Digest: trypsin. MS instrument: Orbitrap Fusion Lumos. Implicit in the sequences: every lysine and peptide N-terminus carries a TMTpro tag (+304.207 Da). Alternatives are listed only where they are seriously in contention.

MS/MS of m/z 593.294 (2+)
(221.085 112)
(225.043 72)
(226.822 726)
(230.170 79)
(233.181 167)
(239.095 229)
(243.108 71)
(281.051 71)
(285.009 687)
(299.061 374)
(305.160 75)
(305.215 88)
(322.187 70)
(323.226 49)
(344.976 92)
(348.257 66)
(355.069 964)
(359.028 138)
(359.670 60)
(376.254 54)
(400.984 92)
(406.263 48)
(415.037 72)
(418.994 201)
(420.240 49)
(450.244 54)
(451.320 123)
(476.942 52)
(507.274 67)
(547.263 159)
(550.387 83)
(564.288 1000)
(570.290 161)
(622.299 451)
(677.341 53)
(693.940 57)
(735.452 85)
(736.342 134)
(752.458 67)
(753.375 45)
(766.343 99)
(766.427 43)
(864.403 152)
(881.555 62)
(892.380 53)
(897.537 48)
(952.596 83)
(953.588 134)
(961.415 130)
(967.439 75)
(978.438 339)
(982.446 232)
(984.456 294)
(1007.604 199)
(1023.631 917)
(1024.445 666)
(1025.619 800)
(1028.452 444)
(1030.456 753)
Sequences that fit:
- S[Formyl]SDNQFR 90%
PTMs: formylation on S1 | Neutral mass: 1184.573 Da
Interpreted peaks:
(221.085 112) "unassigned"
(225.043 72) "unassigned"
(226.822 726) "unassigned"
(230.170 79) "unassigned"
(233.181 167) "unassigned"
(239.095 229) "unassigned"
(243.108 71) "unassigned"
(281.051 71) "unassigned"
(285.009 687) "unassigned"
(299.061 374) "unassigned"
(305.160 75) "y2-NH3"
(305.215 88) "intact tag"
(322.187 70) "y2"
(323.226 49) "unassigned"
(344.976 92) "unassigned"
(348.257 66) "unassigned"
(355.069 964) "unassigned"
(359.028 138) "unassigned"
(359.670 60) "unassigned"
(376.254 54) "unassigned"
(400.984 92) "unassigned"
(406.263 48) "unassigned"
(415.037 72) "unassigned"
(418.994 201) "unassigned"
(420.240 49) "b1"
(450.244 54) "y3"
(451.320 123) "unassigned"
(476.942 52) "unassigned"
(507.274 67) "b2"
(547.263 159) "y4-NH3"
(550.387 83) "unassigned"
(564.288 1000) "y4"
(570.290 161) "unassigned"
(622.299 451) "b3"
(677.341 53) "unassigned"
(693.940 57) "unassigned"
(735.452 85) "unassigned"
(736.342 134) "b4"
(752.458 67) "unassigned"
(753.375 45) "unassigned"
(766.343 99) "y6"
(766.427 43) "unassigned"
(864.403 152) "b5"
(881.555 62) "unassigned"
(892.380 53) "unassigned"
(897.537 48) "unassigned"
(952.596 83) "unassigned"
(953.588 134) "unassigned"
(961.415 130) "unassigned"
(967.439 75) "unassigned"
(978.438 339) "unassigned"
(982.446 232) "unassigned"
(984.456 294) "unassigned"
(1007.604 199) "unassigned"
(1023.631 917) "unassigned"
(1024.445 666) "unassigned"
(1025.619 800) "unassigned"
(1028.452 444) "unassigned"
(1030.456 753) "unassigned"